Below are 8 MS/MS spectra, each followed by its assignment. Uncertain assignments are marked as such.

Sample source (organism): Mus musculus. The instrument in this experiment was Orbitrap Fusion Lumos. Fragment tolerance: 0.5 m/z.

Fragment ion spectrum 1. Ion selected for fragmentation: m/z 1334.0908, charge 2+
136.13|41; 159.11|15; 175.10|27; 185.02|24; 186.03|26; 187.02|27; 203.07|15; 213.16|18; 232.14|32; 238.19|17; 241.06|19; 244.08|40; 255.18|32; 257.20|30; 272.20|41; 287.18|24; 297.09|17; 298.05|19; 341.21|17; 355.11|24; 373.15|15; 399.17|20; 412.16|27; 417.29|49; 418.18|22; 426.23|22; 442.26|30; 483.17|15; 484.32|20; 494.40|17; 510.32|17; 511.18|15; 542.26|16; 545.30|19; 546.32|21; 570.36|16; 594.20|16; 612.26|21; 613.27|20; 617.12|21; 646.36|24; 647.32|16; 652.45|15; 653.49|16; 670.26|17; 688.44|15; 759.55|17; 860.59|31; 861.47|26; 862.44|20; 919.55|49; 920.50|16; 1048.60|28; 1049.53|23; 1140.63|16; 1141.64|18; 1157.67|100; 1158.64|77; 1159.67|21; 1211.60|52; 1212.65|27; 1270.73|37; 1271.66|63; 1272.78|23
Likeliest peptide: DSGQQTAMS[+79.9663]PAAGDLPAETLTQGQGR, very strong, 98%
Protein's organism: Mus musculus
Ion assignments: 1157.67 y11, 1158.64 y11 M+1, 417.29 y4, 1270.73 y12, 232.14 y2 or a3, 860.59 y8, 175.10 a2 or y1, 646.36 y6, 185.02 b2-H2O, 399.17 y4-H2O, 545.30 y5, 759.55 y7, 670.26 b7-H2O, 1140.63 y11-NH3 or y22^2+, 203.07 b2, 688.44 b7

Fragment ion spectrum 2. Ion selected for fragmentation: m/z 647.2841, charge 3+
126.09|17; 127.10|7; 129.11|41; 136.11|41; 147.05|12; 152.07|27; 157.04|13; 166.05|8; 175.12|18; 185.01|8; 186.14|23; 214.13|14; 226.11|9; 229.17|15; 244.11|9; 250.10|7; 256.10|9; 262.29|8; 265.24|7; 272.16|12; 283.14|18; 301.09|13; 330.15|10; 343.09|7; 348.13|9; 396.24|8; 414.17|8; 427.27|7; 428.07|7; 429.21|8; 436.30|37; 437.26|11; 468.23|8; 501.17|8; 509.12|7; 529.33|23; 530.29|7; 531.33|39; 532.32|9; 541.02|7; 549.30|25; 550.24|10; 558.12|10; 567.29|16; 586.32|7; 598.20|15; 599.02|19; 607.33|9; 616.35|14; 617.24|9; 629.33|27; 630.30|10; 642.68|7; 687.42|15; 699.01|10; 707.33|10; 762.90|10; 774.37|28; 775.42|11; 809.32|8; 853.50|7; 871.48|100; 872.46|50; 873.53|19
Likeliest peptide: SGS[+79.9663]SQELDGKPSASPQER, weak, 45%; S[+79.9663]GSSQELDGKPSASPQER, very weak, 35%; SGSS[+79.9663]QELDGKPSASPQER, very weak, 20%
Protein's organism: Mus musculus
Ion assignments (best match): 871.48 y8, 872.46 y8 M+1, 436.30 y8^2+, 774.37 y7, 529.33 y4, 175.12 y1, 687.42 y6, 214.13 b3-H3PO4, 616.35 y5, 301.09 b4-H3PO4, 775.42 y7 M+1, 707.33 y13^2+, 414.17 y3-H2O, 429.21 b5-H3PO4, 530.29 y4 M+1, 586.32 y11^2+, 265.24 y4^2+, 853.50 y8-H2O

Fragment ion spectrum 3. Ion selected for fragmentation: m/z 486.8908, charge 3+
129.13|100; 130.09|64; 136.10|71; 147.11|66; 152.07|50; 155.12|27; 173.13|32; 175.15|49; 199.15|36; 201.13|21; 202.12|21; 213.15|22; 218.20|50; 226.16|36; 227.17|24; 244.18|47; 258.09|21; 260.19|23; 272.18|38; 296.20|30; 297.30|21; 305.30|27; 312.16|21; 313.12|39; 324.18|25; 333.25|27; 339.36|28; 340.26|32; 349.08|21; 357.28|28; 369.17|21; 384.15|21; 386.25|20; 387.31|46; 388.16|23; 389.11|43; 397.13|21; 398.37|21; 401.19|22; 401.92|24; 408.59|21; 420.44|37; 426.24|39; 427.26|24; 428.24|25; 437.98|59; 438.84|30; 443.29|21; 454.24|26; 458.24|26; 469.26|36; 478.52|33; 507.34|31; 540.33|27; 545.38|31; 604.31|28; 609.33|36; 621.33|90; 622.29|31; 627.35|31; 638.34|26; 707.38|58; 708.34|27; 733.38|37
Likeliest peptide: RSS[+79.9663]LNSINSSDAK, strong, 85%; RS[+79.9663]SLNSINSSDAK, very weak, 10%
Protein's organism: Mus musculus
Ion assignments (best match): 129.13 a1 or y1-H2O, 621.33 y6 or b11^2+, 147.11 y1, 218.20 y2, 244.18 b2, 426.24 b4-H3PO4, 226.16 b2-H2O, 507.34 y5, 604.31 y6-NH3, 333.25 y3, 540.33 b5-H3PO4, 638.34 b5, 454.24 precursor-H3PO4^3+, 201.13 y2-NH3

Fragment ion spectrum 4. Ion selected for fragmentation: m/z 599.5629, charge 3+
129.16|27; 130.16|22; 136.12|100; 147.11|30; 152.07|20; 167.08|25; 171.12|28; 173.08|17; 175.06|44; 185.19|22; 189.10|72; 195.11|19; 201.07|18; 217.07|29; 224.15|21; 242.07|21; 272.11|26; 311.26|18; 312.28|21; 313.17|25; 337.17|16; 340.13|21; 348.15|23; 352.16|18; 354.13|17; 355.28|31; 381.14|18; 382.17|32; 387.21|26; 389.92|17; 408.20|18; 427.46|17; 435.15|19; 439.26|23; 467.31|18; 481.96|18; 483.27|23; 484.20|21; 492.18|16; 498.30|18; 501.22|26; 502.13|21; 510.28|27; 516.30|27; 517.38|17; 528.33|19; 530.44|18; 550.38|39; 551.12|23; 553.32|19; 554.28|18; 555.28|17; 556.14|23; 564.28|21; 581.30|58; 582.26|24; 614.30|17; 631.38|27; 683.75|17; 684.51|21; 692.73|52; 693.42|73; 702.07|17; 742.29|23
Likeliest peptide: SES[+79.9663]ARGSDS[+79.9663]EDEVLR, very weak, 25%; SES[+79.9663]ARGS[+79.9663]DSEDEVLR, very weak, 20%; SESARGS[+79.9663]DS[+79.9663]EDEVLR, very weak, 15%; S[+79.9663]ESARGSDS[+79.9663]EDEVLR, very weak, 15%
Ion assignments (best match): 189.10 a2, 175.06 y1, 217.07 b2, 631.38 y5, 516.30 y4, 387.21 y3, 498.30 y4-H2O, 614.30 y5-NH3

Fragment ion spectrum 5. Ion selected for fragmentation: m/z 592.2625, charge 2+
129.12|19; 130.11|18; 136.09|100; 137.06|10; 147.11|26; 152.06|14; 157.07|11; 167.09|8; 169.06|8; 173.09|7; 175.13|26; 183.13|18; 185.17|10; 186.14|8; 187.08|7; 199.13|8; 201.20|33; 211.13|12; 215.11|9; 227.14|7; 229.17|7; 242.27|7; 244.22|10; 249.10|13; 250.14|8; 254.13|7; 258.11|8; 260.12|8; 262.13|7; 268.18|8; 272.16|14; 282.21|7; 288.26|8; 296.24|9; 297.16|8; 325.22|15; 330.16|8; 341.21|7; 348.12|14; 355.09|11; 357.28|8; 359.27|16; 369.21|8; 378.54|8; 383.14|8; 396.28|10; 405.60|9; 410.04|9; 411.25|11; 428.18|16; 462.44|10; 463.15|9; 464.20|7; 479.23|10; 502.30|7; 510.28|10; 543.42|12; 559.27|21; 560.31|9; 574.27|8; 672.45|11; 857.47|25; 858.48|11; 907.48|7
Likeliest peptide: EVGGALMS[+79.9663]PSR, strong, 95%
Protein's organism: Mus musculus
Ion assignments: 201.20 a2, 175.13 y1, 857.47 y9-H3PO4, 559.27 y5-H3PO4, 428.18 y4-H3PO4, 359.27 y3, 325.22 b4-H2O, 543.42 precursor-H3PO4^2+, 211.13 b2-H2O, 672.45 y6-H3PO4, 157.07 y1-H2O, 858.48 y9-H3PO4 M+1, 244.22 y2-H2O, 396.28 b5-H2O, 560.31 y5-H3PO4 M+1, 258.11 a3, 268.18 b3-H2O, 341.21 y3-H2O, 229.17 b2, 262.13 y2

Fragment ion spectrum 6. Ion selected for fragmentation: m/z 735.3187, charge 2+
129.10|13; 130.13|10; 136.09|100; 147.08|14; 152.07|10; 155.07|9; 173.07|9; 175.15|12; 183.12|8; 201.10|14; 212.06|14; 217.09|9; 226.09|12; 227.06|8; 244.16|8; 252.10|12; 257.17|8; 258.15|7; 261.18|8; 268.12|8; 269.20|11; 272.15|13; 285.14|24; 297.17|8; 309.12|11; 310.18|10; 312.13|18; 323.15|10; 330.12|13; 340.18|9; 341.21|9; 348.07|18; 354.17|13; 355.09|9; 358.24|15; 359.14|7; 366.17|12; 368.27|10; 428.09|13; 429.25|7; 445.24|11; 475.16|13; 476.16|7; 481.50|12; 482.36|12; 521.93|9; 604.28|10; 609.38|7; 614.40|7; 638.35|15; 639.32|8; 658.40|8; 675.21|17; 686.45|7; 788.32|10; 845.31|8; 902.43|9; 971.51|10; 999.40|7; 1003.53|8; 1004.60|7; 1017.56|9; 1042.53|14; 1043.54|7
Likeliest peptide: LSEAS[+79.9663]GGLAENGER, very strong, 99%
Protein's organism: Mus musculus
Ion assignments: 312.13 b3-H2O, 675.21 y6, 201.10 b2, 1042.53 y11-H3PO4, 475.16 y4, 330.12 b3, 175.15 y1, 788.32 y7, 604.28 y5, 902.43 y9, 173.07 a2, 183.12 b2-H2O, 845.31 y8, 1043.54 y11-H3PO4 M+1

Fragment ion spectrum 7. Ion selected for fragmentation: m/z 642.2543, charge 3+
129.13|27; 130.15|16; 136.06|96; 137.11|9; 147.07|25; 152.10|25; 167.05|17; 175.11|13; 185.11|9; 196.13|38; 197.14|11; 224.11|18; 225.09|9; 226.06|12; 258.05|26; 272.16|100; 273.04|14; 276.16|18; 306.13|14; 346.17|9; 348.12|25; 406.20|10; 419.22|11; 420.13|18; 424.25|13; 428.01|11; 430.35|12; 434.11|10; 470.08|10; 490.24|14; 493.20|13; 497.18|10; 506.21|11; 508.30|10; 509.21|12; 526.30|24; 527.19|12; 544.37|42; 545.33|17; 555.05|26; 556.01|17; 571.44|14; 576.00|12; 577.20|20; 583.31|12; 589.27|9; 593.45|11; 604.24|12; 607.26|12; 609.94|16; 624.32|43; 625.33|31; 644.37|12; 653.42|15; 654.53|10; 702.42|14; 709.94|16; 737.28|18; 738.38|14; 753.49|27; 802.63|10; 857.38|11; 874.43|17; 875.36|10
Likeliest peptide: GS[+79.9663]PSLGAS[+79.9663]PHHSSTGEEK, strong, 90%; GSPS[+79.9663]LGAS[+79.9663]PHHSSTGEEK, very weak, 10%
Protein's organism: Mus musculus
Ion assignments (best match): 129.13 y1-H2O, 555.05 y10^2+, 147.07 y1, 526.30 b10^2+, 276.16 y2, 737.28 y7, 224.11 b3-H3PO4, 874.43 y8, 609.94 precursor-H3PO4^3+, 702.42 y13^2+, 424.25 b5-H3PO4, 857.38 y8-NH3, 802.63 y15^2+, 875.36 y8 M+1, 589.27 b12-H3PO4^2+ or y11-H3PO4^2+

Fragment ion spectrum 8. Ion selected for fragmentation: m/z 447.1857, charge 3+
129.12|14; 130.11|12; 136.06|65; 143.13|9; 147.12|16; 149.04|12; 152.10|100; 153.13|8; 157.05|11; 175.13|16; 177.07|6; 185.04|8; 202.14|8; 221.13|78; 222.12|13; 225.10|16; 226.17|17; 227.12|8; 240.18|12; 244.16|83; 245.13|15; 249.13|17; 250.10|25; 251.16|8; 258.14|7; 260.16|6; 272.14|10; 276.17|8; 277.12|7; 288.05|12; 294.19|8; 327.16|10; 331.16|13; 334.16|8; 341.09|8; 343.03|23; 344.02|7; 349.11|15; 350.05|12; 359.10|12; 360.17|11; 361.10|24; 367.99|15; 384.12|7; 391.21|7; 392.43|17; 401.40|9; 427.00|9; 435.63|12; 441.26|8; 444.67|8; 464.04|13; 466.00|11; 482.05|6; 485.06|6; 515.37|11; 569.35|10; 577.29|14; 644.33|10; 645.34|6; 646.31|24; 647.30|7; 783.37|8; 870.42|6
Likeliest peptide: SNGLSHS[+79.9663]WSER, weak, 60%; SNGLS[+79.9663]HSWSER, very weak, 35%
Protein's organism: Mus musculus
Ion assignments (best match): 221.13 b5-H2O^2+, 646.31 y5-H3PO4, 392.43 y6-H3PO4^2+, 175.13 y1, 577.29 y4, 157.05 y1-H2O, 185.04 b2-NH3, 202.14 b2, 783.37 y6-H3PO4, 391.21 y3, 647.30 y5-H3PO4 M+1, 870.42 y7-H3PO4